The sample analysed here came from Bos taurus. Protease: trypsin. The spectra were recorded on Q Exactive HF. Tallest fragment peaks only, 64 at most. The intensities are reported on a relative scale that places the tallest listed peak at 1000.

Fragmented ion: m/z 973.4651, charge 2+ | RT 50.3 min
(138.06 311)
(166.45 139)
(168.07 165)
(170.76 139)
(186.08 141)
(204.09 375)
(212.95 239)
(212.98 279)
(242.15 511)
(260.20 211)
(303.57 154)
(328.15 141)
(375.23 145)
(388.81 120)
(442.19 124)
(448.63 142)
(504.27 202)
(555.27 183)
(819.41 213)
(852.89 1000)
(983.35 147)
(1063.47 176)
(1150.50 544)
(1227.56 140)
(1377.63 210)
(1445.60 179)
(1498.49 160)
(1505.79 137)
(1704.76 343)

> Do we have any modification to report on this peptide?
No reportable modification.

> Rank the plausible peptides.
LQPTENLSEDVSEEDIK
Conf.: secure, 99%

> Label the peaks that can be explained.
y15(2+)	852.89
y10	1150.50
b2	242.15
y15	1704.76
y7	819.41
y2	260.20
y12	1377.63
y4	504.27
int. PTENL	555.27
y9	1063.47
y3	375.23
int. PTE	328.15
int. PTEN	442.19

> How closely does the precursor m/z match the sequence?
Using the theoretical m/z of 973.4655, one obtains an error of -0.4 ppm.

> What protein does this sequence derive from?
Peroxisomal ATPase PEX1 (PEX1, E1BPU3), residues 446 to 462.

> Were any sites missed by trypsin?
Count: 0.